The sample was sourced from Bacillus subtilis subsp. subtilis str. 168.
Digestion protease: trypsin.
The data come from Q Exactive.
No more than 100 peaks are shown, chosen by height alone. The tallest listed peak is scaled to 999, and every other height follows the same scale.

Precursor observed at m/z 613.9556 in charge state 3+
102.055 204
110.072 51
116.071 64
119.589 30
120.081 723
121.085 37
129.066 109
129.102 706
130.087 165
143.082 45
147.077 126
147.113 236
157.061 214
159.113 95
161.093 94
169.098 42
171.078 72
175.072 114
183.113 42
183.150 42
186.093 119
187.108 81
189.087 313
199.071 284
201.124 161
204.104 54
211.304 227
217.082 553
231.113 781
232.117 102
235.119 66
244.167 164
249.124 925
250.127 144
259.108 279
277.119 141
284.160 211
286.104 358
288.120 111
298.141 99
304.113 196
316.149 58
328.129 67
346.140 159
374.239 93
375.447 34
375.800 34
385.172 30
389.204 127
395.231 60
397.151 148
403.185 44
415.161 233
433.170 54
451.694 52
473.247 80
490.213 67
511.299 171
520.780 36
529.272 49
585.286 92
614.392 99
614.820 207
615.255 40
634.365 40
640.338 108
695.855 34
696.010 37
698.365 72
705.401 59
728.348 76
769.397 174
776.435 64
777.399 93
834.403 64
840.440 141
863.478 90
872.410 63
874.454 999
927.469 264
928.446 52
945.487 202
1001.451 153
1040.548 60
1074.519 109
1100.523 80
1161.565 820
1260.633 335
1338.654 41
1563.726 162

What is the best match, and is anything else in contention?
EFSSEVSEAPHEHNLK
ID confidence: very high, 99%
Lower-ranked matches: nothing close

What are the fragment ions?
102.055	a_1
110.072	immonium H
120.081	immonium F
121.085	immonium F 13C
129.102	y_1-H2O
130.087	y_1-NH3
147.077	internal-SS-CO
147.113	y_1
157.061	internal-SS-H2O
159.113	internal-VS-CO
169.098	internal-AP
175.072	internal-SS
187.108	internal-VS
189.087	internal-SE-CO
199.071	internal-SE-H2O
217.082	internal-SE
235.119	internal-PH
249.124	a_2
250.127	a_2 13C
259.108	b_2-H2O
277.119	b_2
286.104	internal-SSE-H2O
288.120	internal-SEA
298.141	internal-EAP
304.113	internal-SSE
316.149	internal-SEV
346.140	b_3-H2O
374.239	y_3
385.172	internal-SEAP
389.204	y_6++
403.185	internal-SSEV
433.170	b_4-H2O
473.247	y_8++
511.299	y_4
640.338	y_5
728.348	internal-PHEHNL
777.399	y_6
874.454	y_7
927.469	y_8-H2O
945.487	y_8
1074.519	y_9
1161.565	y_10
1260.633	y_11
1563.726	y_14

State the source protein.
Uncharacterized protein YabN (yabN, P37556), residues 402 to 417.

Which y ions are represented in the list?
y1, y3, y4, y5, y6, y7, y8, y9, y10, y11 and y14.

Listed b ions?
b2.